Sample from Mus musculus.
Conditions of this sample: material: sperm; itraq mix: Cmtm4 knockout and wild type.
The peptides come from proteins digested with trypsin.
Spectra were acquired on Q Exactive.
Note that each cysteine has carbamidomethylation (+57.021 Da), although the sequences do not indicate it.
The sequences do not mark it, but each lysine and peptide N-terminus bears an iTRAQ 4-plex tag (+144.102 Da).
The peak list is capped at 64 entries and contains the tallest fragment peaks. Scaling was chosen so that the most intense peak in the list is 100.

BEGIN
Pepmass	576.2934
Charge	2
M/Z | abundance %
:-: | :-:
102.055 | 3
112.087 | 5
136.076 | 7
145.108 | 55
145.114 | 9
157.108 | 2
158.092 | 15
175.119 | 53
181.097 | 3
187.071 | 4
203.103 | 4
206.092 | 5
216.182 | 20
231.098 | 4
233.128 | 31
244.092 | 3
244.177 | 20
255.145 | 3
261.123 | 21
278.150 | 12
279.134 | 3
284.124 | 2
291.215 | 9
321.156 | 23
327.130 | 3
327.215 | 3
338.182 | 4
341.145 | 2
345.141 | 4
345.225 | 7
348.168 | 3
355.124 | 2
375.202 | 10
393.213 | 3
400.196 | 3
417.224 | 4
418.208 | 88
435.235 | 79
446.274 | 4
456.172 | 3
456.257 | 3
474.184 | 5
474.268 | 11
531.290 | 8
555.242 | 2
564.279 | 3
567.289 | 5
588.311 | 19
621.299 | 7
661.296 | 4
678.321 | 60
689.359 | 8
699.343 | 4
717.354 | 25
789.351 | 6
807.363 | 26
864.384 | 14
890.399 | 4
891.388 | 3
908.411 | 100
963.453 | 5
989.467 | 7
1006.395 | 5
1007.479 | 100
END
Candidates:
  VTEGGEPYR [0.99]
Mods: only the fixed ones; Chemical formula: C47[13C]3H78N13[15N]O17; Mass error: -1.6 ppm; Explained intensity: 79%; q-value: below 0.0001; Species: Mus musculus; Measured neutral mass: 1150.572 Da; Order not shown by the fragments: none
Explained peaks:
Imm-E 102.055
Imm-R-NH3 112.087
Imm-Y 136.076
tag ion 145.108
y1-H2O+ 157.108
y1-NH3+ 158.092
y1+ 175.119
int(EG) 187.071
int(TE-CO) 203.103
a1+ 216.182
int(TE) 231.098
int(PY-CO) 233.128
int(EGG) 244.092
b1+ 244.177
int(PY) 261.123
int(GEP) 284.124
y2-NH3+ 321.156
b2-H2O+ 327.215
y2+ 338.182
int(GGEP) 341.145
int(TEGG) 345.141
b2+ 345.225
y3-H2O+ 417.224
y3-NH3+ 418.208
y3+ 435.235
a3+ 446.274
b3-H2O+ 456.257
b3+ 474.268
b4+ 531.290
y4+ 564.279
p-H2O++ 567.289
b5+ 588.311
y5+ 621.299
y6-NH3+ 661.296
y6+ 678.321
a6+ 689.359
b6-H2O+ 699.343
b6+ 717.354
y7-H2O+ 789.351
y7+ 807.363
y8-H2O+ 890.399
y8-NH3+ 891.388
y8+ 908.411